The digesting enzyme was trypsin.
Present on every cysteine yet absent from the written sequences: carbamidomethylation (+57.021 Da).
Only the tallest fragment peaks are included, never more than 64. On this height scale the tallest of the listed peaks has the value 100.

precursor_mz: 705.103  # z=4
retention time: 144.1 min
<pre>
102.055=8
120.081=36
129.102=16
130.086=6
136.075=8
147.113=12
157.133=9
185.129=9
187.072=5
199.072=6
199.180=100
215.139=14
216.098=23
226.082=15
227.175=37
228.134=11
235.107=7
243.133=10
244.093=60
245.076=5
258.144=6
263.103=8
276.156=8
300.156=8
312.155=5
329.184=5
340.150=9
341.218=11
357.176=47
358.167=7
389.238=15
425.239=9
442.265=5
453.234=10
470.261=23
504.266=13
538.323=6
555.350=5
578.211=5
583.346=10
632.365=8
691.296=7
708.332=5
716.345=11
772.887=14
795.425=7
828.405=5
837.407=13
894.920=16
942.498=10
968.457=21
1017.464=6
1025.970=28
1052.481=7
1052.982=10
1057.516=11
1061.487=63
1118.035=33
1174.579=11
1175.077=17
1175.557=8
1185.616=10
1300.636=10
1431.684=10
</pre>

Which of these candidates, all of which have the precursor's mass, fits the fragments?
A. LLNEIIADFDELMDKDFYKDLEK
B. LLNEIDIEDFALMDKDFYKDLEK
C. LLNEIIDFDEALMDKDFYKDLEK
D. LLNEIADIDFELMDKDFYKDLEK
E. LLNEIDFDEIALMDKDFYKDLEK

A, peptide LLNEIIADFDELMDKDFYKDLEK. Matched fragment ions of the b and y series: 24 for A, 19 for B, 20 for C, 21 for D and 19 for E.

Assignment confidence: confident, 99%
Interpreted peaks:
mz,ion
147.113,y1
276.156,y2
389.238,y3
504.266,y4
632.365,y5
795.425,y6
942.498,y7
1057.516,y8
1185.616,y9
1300.636,y10
1431.684,y11
716.345,y11++
772.887,y12++
837.407,y13++
894.920,y14++
968.457,y15++
1025.970,y16++
1061.487,y17++
1118.035,y18++
1174.579,y19++
227.175,b2
341.218,b3
470.261,b4
583.346,b5
129.102,y1-H2O
130.086,y1-NH3
258.144,y2-H2O
828.405,y13-H2O++
1017.464,y16-NH3++
1052.481,y17-H2O++
1052.982,y17-NH3++
453.234,b4-NH3
199.180,a2
442.265,a4
555.350,a5
157.133,internal-IA-CO
185.129,internal-IA
187.072,internal-AD
215.139,internal-EI-CO
216.098,internal-NE-CO
226.082,internal-NE-H2O
228.134,internal-LN
235.107,internal-DF-CO
243.133,internal-EI
244.093,internal-NE
245.076,internal-DE
263.103,internal-DF
300.156,internal-IAD
357.176,internal-LNE
102.055,immonium E
120.081,immonium F
136.075,immonium Y
1175.077,y19++ 13C